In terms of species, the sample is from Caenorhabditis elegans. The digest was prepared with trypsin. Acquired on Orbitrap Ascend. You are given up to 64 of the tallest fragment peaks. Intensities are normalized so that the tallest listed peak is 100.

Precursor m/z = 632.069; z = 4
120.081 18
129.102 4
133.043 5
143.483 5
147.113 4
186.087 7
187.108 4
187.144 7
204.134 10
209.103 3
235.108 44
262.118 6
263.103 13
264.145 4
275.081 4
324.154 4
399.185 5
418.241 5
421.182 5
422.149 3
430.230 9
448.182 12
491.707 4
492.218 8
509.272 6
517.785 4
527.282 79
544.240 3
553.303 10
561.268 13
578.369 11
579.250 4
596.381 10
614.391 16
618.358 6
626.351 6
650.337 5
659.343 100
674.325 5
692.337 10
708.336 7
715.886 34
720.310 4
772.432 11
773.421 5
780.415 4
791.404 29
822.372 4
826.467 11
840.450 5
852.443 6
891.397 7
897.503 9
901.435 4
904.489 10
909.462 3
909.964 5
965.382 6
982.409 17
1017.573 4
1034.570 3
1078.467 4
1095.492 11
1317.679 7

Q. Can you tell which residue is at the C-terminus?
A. That is lysine (K).

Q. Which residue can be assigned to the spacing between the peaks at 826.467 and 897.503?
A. The residue mass of alanine (A) is 71.037, which matches the gap of 71.036.

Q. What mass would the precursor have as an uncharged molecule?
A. Take the m/z, subtract 1.00728, multiply what remains by 4, and you get 2524.247 Da.

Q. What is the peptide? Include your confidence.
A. DFGQIFNC(+57.02)LLPDAHASLVPPEGK
Certainty: 0.99
Close rivals: none found

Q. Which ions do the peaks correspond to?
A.
  659.343 y13++
  527.282 y5
  235.108 a2
  715.886 y14++
  120.081 Imm-F
  982.409 b8
  263.103 b2
  561.268 b5
  448.182 b4
  1095.492 b9
  772.432 y15++
  826.467 y8
  553.303 y11++
  204.134 y2
  897.503 y9
  430.230 y4
  492.218 int PDAHA
  186.087 int GQ
  708.336 b6
  1317.679 y13
  965.382 b8-NH3
  509.272 y5-H2O
  262.118 int FN
  626.351 y6
  852.443 y16++
  650.337 y13-H2O++
  909.964 y17++ M+1
  133.043 Imm-C(cam)
  421.182 int PDAH
  1078.467 b9-NH3
  264.145 y5++
  187.108 y2-NH3
  129.102 y1-H2O
  275.081 int NC(+57.02)
  324.154 int PPE
  517.785 y10++
  147.113 y1
  822.372 b7
  579.250 int PDAHAS
  1034.570 y10
  209.103 int AH
  544.240 b5-NH3
  909.462 y17++
  422.149 int FNC(+57.02)

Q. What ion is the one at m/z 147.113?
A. Assignment for m/z 147.113: y1, i.e. the last residue (K), charge 1+.